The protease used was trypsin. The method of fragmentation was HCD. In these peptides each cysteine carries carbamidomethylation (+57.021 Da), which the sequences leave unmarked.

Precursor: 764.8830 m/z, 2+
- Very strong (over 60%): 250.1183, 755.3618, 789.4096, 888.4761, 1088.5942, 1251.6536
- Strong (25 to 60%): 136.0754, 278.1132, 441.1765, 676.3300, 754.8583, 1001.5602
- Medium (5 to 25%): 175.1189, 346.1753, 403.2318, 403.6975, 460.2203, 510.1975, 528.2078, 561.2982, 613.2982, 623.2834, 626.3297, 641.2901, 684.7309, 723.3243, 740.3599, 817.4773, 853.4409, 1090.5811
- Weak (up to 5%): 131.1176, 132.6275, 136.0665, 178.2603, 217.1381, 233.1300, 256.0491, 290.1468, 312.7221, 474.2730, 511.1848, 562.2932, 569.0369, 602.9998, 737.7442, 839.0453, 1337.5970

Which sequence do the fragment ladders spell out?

A precursor at m/z 764.8830 with charge 2+ means a neutral mass of 1527.751 Da.

y ladder (C-terminus first), start = water + proton (19.018):
y1 175.1189: +156.1011 = R
y2 290.1468: +115.0279 = D
y3 403.2318: +113.0850 = L/I
y5 561.2982: +158.0664 = possibly A + S, or G + T
y6 676.3300: +115.0318 = D
y7 789.4096: +113.0796 = L/I
y8 888.4761: +99.0665 = V
y9 1001.5602: +113.0841 = L/I
y10 1088.5942: +87.0340 = S
y11 1251.6536: +163.0594 = Y
From the last y ion to the whole peptide (MH+): 277.11 = possibly N + Y

b series, reading in from the N-terminus, initial value a proton (1.007):
b2 278.1132: +277.1059 = possibly N + Y
b3 441.1765: +163.0633 = Y
b4 528.2078: +87.0313 = S
b5 641.2901: +113.0823 = L/I
b6 740.3599: +99.0698 = V
b7 853.4409: +113.0810 = L/I

That gives <277.1059>YSLVLD<158.0664>LDR; these steps do not settle the rest. Read L as L or I.

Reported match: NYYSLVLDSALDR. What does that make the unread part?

277.1059 Da is NY, whose residues add up to 277.106.
158.0664 Da is SA, whose residues add up to 158.069.
Whole peptide: calculated 1527.757 Da, measured 1527.751.

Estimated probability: 0.99
Explained peaks: 136.0754 immonium Y, 175.1189 y1, 250.1183 a2, 278.1132 b2, 290.1468 y2, 403.2318 y3, 441.1765 b3, 510.1975 b4-H2O, 511.1848 b4-NH3, 528.2078 b4, 561.2982 y5, 613.2982 a5, 623.2834 b5-H2O, 626.3297 y11^2+, 641.2901 b5, 676.3300 y6, 740.3599 b6, 789.4096 y7, 853.4409 b7, 888.4761 y8, 1001.5602 y9, 1088.5942 y10, 1251.6536 y11